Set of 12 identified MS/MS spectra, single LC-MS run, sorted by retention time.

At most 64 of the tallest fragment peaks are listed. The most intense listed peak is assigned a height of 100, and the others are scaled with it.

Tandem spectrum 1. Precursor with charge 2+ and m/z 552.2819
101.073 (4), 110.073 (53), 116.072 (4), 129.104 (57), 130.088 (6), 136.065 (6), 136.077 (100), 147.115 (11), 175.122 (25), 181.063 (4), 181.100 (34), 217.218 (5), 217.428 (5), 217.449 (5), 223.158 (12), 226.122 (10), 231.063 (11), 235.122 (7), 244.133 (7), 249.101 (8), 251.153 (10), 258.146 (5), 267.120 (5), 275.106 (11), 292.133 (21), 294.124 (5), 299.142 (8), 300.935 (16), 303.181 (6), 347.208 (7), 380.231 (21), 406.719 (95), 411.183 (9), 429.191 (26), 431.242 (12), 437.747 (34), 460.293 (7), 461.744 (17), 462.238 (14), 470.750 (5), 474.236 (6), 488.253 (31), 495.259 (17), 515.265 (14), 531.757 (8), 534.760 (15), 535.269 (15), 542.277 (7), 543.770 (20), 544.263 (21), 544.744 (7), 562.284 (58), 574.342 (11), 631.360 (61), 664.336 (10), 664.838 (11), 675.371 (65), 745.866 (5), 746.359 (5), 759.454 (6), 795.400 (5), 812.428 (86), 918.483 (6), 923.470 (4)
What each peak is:
  175.122 y1 +R
  303.181 y2 +Q
  431.242 y3 +Q
  562.284 y4 +M
  675.371 y5 +L
  812.428 y6 +H
  406.719 y6++
  470.750 y7++ +Q
  292.133 b2 +YQ
  429.191 b3 +H
  542.277 b4 +L
  795.400 y6-NH3
  923.470 y7-NH3
  462.238 y7-NH3++
  275.106 b2-NH3
  411.183 b3-H2O
  543.770 parent-NH3++
  223.158 internal HL-CO
  251.153 internal HL
  101.073 immonium Q
  110.073 immonium H
  136.077 immonium Y
Peptide candidates: {"YQHLMQQR": 0.99}
Precursor mass error: +13.6 ppm; Order not shown by the fragments: none

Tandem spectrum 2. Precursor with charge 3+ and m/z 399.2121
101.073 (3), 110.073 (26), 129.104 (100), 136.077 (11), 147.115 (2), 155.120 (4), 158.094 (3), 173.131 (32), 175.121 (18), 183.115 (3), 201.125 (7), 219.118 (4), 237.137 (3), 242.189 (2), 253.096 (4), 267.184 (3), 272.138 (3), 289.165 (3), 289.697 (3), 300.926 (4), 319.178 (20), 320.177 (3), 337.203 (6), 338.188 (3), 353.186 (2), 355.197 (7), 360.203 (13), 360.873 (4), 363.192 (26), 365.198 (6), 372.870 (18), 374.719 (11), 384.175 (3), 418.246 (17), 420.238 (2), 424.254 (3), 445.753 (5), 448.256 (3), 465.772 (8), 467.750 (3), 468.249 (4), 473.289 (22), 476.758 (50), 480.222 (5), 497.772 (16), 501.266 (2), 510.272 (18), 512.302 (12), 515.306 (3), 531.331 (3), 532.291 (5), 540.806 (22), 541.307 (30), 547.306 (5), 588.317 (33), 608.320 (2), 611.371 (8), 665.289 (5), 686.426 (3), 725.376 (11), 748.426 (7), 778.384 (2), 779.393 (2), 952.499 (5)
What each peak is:
  175.121 y1 +R
  319.178 y3 +GS
  418.246 y4 +V
  531.331 y5 +L
  497.772 y9++
  665.289 b6
  778.384 b7 +L
  158.094 y1-NH3
  136.077 immonium Y
Peptide candidates: {"SNKDGYLVGSR": 0.90}
Precursor mass error: +12.7 ppm; Order not shown by the fragments: S1-N2, K3-Y6, G9-S10
Probably co-isolated: LKGGLHDLANR (3+), giving b2 242.189, y2 289.165, y3 360.203, y4 473.289, y5 588.317, y6 725.376

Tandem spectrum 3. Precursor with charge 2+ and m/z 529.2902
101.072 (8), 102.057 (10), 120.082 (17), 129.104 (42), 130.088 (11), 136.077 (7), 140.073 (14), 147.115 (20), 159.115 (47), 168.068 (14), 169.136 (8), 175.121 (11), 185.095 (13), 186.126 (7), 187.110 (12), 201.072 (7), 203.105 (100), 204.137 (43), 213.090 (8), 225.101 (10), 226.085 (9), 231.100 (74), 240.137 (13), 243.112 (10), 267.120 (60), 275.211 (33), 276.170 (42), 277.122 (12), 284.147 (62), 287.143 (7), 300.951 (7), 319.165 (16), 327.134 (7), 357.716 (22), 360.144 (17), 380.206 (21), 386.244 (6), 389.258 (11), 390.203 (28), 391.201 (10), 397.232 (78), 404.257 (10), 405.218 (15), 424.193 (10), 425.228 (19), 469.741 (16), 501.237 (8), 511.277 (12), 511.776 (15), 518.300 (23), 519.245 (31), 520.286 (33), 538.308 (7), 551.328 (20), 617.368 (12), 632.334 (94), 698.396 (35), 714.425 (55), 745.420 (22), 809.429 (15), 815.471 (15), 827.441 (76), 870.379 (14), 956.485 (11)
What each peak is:
  175.121 y1 +R
  276.170 y2 +T
  389.258 y3 +I
  518.300 y4 +E
  617.368 y5 +V
  714.425 y6 +P
  357.716 y6++
  815.471 y7 +T
  243.112 b2 +QN
  225.101 b2-H2O
  226.085 b2-NH3
  327.134 b3-NH3
  424.193 b4-NH3
  101.072 a1
  520.286 parent-H2O++
  102.057 immonium E
Peptide candidates: {"QNTPVEITR": 0.99}
Precursor mass error: +9.0 ppm; Order not shown by the fragments: Q1-N2

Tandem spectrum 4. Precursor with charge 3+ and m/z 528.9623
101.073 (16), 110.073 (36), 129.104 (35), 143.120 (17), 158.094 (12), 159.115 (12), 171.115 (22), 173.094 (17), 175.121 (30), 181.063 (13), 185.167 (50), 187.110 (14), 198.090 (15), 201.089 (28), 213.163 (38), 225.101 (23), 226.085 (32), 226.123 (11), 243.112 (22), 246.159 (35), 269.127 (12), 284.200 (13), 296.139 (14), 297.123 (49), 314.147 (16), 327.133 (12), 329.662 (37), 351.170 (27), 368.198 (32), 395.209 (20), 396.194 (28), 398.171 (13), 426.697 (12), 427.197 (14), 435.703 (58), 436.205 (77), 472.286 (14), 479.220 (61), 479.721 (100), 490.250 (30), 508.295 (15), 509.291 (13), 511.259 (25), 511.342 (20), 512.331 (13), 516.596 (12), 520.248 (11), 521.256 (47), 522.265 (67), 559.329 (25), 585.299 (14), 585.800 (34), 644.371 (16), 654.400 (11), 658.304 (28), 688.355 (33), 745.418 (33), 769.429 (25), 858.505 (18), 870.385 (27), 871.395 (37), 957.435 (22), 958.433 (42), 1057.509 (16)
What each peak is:
  175.121 y1 +R
  490.250 y4 +PMS
  688.355 y6 +PT
  654.400 b6
  769.429 b7 +D
  158.094 y1-NH3
Peptide candidates: {"VRIDAVDKPTPMSR": 0.90}
Precursor mass error: +12.4 ppm; Order not shown by the fragments: V1-V6, P9-T10, P11-S13

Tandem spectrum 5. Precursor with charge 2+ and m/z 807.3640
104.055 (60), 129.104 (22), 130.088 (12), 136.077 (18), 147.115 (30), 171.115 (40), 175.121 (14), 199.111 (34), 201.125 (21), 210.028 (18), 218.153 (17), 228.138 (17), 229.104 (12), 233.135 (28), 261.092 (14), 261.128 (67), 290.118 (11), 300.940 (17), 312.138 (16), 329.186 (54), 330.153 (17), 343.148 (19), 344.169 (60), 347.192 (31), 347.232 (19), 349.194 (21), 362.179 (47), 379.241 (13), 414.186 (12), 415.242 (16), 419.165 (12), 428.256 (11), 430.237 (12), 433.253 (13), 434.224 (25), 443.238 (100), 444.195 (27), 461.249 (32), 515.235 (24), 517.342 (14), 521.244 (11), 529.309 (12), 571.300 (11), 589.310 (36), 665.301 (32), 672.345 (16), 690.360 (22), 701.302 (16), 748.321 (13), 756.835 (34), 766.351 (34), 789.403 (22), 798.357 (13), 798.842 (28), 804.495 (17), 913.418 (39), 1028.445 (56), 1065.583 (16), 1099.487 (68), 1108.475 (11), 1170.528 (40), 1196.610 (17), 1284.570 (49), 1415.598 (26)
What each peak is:
  147.115 y1 +K
  218.153 y2 +A
  349.194 y3 +M
  521.244 y5 +GD
  665.301 y7 +GS
  766.351 y8 +T
  913.418 y9 +F
  1028.445 y10 +D
  1099.487 y11 +A
  1170.528 y12 +A
  1284.570 y13 +N
  1415.598 y14 +M
  756.835 y15++ +P
  199.111 b2 +TP
  330.153 b3 +M
  444.195 b4 +N
  515.235 b5 +A
  701.302 b7 +AD
  129.104 y1-H2O
  130.088 y1-NH3
  201.125 y2-NH3
  748.321 y15-NH3++
  312.138 b3-H2O
  171.115 a2
  798.357 parent-H2O++
  798.842 parent-NH3++
  229.104 internal PM
  343.148 internal PMN
  414.186 internal PMNA
  104.055 immonium M
Peptide candidates: {"TPMNAADFTGSGDMAK": 0.99}
Precursor mass error: +16.9 ppm; Source protein: 3-oxoacyl-ACP reductase (KII88_05905, A0AB35FZH1); Taxon: Leuconostoc gelidum; Order not shown by the fragments: G10-S11, G12-D13
Probably co-isolated: SAMEMNM(ox)STVAVTVK (2+), giving b3 290.118, y3 347.232, b4 419.165, y5 517.342, y8 804.495, y11 1196.610

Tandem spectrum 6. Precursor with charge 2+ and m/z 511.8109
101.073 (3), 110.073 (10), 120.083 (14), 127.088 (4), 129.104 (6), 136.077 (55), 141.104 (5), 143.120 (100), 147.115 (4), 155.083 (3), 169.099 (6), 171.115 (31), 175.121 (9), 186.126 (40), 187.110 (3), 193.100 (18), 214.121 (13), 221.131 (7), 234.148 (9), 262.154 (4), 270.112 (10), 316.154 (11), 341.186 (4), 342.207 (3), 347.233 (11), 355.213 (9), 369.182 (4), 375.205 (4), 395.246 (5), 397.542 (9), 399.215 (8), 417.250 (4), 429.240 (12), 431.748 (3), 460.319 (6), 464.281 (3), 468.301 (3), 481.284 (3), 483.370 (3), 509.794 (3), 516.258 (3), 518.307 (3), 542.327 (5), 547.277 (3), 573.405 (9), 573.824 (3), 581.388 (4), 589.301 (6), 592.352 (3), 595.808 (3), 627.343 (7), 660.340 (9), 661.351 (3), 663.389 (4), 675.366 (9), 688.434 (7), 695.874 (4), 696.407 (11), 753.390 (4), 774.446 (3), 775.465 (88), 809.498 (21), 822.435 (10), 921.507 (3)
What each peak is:
  147.115 y1 +K
  355.213 y3 +HA
  468.301 y4 +I
  581.388 y5 +I
  696.407 y6 +D
  809.498 y7 +L
  214.121 b2 +NV
  129.104 y1-H2O
  186.126 a2
  110.073 immonium H
Peptide candidates: {"NVLDIIHAK": 0.99}
Precursor mass error: +14.9 ppm; Source protein: 3-hydroxy-3-methylglutaryl coenzyme A reductase (KII88_02735, A0AB35FXZ5); Taxon: Leuconostoc gelidum; Order not shown by the fragments: N1-V2, H7-A8
Probably co-isolated: KPDLSAHLVGQQIAGDLER (4+), giving y1 175.121, b3 341.186, y3 417.250, y5 589.301, y6 660.340

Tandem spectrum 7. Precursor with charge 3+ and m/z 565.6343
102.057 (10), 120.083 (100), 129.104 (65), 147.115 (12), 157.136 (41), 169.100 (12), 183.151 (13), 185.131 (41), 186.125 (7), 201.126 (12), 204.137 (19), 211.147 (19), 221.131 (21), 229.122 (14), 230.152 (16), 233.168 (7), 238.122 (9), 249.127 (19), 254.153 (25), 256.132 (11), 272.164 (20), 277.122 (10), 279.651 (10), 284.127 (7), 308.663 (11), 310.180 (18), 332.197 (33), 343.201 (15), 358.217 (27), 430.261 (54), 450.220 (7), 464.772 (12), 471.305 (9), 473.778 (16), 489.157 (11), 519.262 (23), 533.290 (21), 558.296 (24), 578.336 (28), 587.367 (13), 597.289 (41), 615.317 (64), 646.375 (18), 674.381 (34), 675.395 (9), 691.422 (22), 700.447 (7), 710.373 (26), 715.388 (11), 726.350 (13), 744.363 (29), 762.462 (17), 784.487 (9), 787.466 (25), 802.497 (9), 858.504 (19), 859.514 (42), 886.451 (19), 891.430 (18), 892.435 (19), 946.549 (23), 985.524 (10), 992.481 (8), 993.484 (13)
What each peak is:
  450.220 y3 +M(ox)QR
  597.289 y4 +F
  710.373 y5 +I
  519.262 b5
  308.663 b6++ +P
  715.388 b7 +V
  886.451 b9 +GN
  985.524 b10 +V
  533.290 y4-CH4SO
  646.375 y5-CH4SO
  120.083 immonium F
Peptide candidates: {"KAGDFPVGNVIFM(ox)QR": 0.99}
Precursor mass error: +11.8 ppm; Source protein: VOC family protein (KII88_01870, A0AB35FXA3); Taxon: Leuconostoc gelidum; Order not shown by the fragments: K1-F5, G8-N9, M13-R15
Probably co-isolated: ALSPAIFVQGK (2+), giving y1 147.115, b2 185.131, y2 204.137, b3 272.164, y3 332.197, y5 578.336, y6 691.422, y7 762.462, y8 859.514, y9 946.549

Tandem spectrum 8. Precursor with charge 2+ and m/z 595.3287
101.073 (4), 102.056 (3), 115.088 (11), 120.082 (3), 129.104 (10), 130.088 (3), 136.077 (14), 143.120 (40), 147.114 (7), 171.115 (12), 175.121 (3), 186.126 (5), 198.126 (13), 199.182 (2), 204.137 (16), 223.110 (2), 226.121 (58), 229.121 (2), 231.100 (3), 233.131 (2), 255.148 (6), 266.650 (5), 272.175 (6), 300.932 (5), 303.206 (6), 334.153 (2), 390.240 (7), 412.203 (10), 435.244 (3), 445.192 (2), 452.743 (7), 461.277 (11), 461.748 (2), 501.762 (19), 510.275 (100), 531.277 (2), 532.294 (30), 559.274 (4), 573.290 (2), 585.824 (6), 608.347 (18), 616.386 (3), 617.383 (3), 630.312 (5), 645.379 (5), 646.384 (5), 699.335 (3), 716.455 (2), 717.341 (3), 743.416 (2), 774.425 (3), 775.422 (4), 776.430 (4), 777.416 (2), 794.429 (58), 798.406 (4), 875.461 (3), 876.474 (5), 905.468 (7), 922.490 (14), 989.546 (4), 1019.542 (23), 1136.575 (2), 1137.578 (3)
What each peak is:
  147.114 y1 +K
  204.137 y2 +G
  303.206 y3 +V
  390.240 y4 +S
  461.277 y5 +A
  608.347 y6 +F
  794.429 y7 +W
  922.490 y8 +Q
  461.748 y8++
  1019.542 y9 +P
  510.275 y9++
  171.115 b2 +AV
  129.104 y1-H2O
  130.088 y1-NH3
  186.126 y2-H2O
  905.468 y8-NH3
  452.743 y8-H2O++
  501.762 y9-NH3++
  143.120 a2
  198.126 internal PQ-CO
  226.121 internal PQ
  412.203 internal PQW
  559.274 internal PQWF
  630.312 internal PQWFA
  717.341 internal PQWFAS
  101.073 immonium Q
  120.082 immonium F
Peptide candidates: {"AVPQWFASVGK": 0.99}
Precursor mass error: +11.5 ppm; Order not shown by the fragments: A1-V2

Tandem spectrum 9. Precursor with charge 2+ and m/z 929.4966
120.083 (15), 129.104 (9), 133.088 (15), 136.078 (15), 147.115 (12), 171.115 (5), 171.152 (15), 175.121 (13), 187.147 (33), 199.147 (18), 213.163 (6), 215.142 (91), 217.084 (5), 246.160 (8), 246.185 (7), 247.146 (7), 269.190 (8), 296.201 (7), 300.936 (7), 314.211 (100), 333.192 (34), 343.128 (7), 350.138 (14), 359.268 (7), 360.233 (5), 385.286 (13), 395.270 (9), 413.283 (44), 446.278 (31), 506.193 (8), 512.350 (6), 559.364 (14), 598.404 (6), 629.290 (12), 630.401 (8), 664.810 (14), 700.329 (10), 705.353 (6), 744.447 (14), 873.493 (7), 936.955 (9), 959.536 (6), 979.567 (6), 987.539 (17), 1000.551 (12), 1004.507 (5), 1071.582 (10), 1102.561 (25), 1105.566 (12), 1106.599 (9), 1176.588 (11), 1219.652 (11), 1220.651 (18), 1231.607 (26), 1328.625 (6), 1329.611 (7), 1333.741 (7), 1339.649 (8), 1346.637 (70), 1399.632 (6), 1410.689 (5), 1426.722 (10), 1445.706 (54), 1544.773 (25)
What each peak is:
  175.121 y1 +R
  246.160 y2 +A
  333.192 y3 +S
  446.278 y4 +L
  559.364 y5 +I
  630.401 y6 +A
  744.447 y7 +N
  873.493 y8 +E
  987.539 y9 +N
  1102.561 y10 +D
  1231.607 y11 +E
  1346.637 y12 +D
  1445.706 y13 +V
  1544.773 y14 +V
  215.142 b2 +TL
  314.211 b3 +V
  413.283 b4 +V
  512.350 b5 +V
  1328.625 y12-H2O
  1329.611 y12-NH3
  664.810 y12-H2O++
  296.201 b3-H2O
  395.270 b4-H2O
  187.147 a2
  385.286 a4
  171.152 internal VV-CO
  199.147 internal VV
  213.163 internal LV
Peptide candidates: {"TLVVVDEDNENAILSAR": 0.99}
Precursor mass error: +16.5 ppm; Order not shown by the fragments: T1-L2

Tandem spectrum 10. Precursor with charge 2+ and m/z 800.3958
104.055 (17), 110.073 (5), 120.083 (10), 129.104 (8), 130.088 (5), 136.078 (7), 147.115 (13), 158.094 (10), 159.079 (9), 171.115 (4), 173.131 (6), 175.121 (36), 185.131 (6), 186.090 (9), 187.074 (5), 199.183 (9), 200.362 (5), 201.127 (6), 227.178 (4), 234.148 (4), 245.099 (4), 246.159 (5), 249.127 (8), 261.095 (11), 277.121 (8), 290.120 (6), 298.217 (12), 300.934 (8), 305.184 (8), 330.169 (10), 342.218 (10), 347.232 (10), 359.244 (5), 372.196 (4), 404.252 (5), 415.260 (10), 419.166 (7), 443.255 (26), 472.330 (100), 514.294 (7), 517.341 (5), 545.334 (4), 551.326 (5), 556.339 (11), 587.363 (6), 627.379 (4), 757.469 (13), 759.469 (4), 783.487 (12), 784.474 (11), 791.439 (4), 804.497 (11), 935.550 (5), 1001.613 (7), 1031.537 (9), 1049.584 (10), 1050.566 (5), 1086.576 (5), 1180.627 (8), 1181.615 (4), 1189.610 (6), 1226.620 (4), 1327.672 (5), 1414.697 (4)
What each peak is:
  147.115 y1 +K
  305.184 y3 +GT
  404.252 y4 +V
  551.326 y5 +F
  1226.620 y11
  1327.672 y12 +T
  1414.697 y13 +S
  186.090 b2 +NA
  129.104 y1-H2O
  130.088 y1-NH3
  158.094 a2
  120.083 immonium F
Peptide candidates: {"NASTDDANFLFVGTK": 0.90}
Precursor mass error: +12.1 ppm; Order not shown by the fragments: N1-A2, D5-L10, G13-T14
Probably co-isolated: SAMEMNMSTVAVTVK (2+), giving b2 159.079, b3 290.120, y3 347.232, b4 419.166, y5 517.341, y8 804.497, y10 1049.584, y11 1180.627

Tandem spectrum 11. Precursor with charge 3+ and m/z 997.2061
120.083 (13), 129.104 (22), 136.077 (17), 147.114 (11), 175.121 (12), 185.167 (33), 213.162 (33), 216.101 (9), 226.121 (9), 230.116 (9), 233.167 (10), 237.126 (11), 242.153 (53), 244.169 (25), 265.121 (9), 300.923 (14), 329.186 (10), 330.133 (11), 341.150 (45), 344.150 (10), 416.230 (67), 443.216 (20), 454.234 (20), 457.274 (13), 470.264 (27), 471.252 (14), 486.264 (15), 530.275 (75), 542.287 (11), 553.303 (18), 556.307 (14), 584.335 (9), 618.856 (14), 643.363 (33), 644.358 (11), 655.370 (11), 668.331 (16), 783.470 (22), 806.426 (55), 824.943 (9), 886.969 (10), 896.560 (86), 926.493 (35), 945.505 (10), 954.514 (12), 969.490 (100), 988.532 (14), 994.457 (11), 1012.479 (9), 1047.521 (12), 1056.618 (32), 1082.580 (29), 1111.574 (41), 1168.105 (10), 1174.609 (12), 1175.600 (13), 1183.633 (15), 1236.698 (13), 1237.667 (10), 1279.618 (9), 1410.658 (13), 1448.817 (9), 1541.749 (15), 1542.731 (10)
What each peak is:
  175.121 y1 +R
  416.230 y4 +PSG
  530.275 y5 +N
  643.363 y6 +I
  806.426 y7 +Y
  969.490 y8 +Y
  1082.580 y9 +I
  1183.633 y10 +T
  1541.749 y13 +DEN
  1047.521 y18++
  783.470 b7
  896.560 b8 +L
  1236.698 b11 +PQD
  618.856 b11++
  954.514 b17++
  945.505 b17-H2O++
  185.167 internal LV-CO
  213.162 internal LV
  216.101 internal NT
  226.121 internal PQ
  329.186 internal NTI
  330.133 internal DDV
  341.150 internal PQD
  344.150 internal IDD
  443.216 internal VIDD
  454.234 internal LPQD
  553.303 internal PQDLV
  668.331 internal PQDLVD
  136.077 immonium Y
Peptide candidates: {"KLVIDDVLPQDLVDENTIYYINPSGR": 0.90}
Precursor mass error: +17.4 ppm; Source protein: S-adenosylmethionine synthase (metK, A0AB35G1F3); Taxon: Leuconostoc gelidum; Order not shown by the fragments: K1-V7, P9-D11, L12-V13, D14-N16, P23-G25

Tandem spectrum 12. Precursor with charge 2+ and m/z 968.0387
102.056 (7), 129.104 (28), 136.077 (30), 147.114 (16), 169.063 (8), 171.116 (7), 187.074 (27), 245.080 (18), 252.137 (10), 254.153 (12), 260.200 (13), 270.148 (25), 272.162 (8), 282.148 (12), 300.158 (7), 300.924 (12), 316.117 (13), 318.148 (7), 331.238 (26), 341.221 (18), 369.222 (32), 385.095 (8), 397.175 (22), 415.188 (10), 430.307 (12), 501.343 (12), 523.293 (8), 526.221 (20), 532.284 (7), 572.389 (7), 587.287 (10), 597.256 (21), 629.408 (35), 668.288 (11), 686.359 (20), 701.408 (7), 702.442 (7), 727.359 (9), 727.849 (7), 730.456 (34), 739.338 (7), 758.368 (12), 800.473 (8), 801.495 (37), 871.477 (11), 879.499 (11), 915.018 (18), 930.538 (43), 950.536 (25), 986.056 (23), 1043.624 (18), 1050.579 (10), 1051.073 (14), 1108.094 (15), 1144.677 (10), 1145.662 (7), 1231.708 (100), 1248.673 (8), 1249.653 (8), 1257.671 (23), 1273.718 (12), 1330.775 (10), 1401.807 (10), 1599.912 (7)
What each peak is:
  147.114 y1 +K
  702.442 y6
  1231.708 y11
  1330.775 y12 +V
  1401.807 y13 +A
  701.408 y13++
  1599.912 y15 +PT
  129.104 y1-H2O
  318.148 b3-H2O
  587.287 b6-H2O
  686.359 b7-H2O
  252.137 internal PTA-H2O
  254.153 internal TAV-H2O
  270.148 internal PTA
  272.162 internal TAV
  136.077 immonium Y
Peptide candidates: {"ATYPTAVPAVFDIDIITK": 0.90}
Precursor mass error: +11.8 ppm; Order not shown by the fragments: A1-Y3, P4-T5, P8-D12, I13-T17

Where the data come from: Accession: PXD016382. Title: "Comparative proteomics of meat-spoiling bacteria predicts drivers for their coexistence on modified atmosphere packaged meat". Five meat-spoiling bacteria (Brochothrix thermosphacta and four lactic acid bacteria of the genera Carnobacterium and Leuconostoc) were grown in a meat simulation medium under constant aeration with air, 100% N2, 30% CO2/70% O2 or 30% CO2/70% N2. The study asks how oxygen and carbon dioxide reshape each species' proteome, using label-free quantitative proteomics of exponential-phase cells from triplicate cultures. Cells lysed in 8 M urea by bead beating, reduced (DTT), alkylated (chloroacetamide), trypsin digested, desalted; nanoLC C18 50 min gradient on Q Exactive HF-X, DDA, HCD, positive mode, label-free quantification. The protease used was trypsin. These are HCD spectra acquired on Q Exactive HF-X.